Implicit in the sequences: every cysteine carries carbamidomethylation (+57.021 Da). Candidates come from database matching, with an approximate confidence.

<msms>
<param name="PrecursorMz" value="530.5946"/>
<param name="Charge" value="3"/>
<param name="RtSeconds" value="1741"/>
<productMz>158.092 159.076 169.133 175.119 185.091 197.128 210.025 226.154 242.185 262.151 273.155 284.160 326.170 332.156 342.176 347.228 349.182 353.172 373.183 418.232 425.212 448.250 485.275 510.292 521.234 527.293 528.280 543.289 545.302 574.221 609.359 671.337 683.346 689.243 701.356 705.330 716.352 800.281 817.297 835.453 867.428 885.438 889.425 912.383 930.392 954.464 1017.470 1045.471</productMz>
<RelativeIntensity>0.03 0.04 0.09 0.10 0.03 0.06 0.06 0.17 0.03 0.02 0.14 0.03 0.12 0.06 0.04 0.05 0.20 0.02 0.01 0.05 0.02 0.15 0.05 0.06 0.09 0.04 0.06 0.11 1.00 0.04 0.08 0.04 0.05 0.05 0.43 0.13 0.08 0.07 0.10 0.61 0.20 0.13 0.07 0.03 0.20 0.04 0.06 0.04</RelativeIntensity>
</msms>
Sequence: GTGIRTDPSCPVSSR (confident, 99%)
Mods: only the fixed ones
Error: -0.5 ppm
Share of listed intensity explained: 62%
Cleavages seen: 8 of 14
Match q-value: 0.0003
Precursor neutral mass: 1588.762 Da
Peak labels: [(158.09, "y1-NH3"), (159.08, "b2"), (169.13, "int. PV-CO"), (175.12, "y1"), (185.09, "int. PS"), (197.13, "int. PV"), (262.15, "y2"), (273.16, "y5^2"), (284.16, "int. PVS"), (332.16, "y3-NH3"), (342.18, "b7-H2O^2"), (349.18, "y3"), (353.17, "y6^2"), (373.18, "int. RTD"), (448.25, "y4"), (527.29, "y5-H2O"), (528.28, "y5-NH3"), (545.30, "y5"), (683.35, "b7-H2O"), (701.36, "b7"), (705.33, "y6"), (716.35, "y13^2"), (867.43, "b9-H2O"), (885.44, "b9"), (889.43, "y8"), (1017.47, "a10"), (1045.47, "b10")]

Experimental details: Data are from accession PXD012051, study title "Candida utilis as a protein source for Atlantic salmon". The analysed material came from Salmo salar. Sample conditions: material: blood plasma. enzyme=trypsin. Acquisition was done on Q Exactive.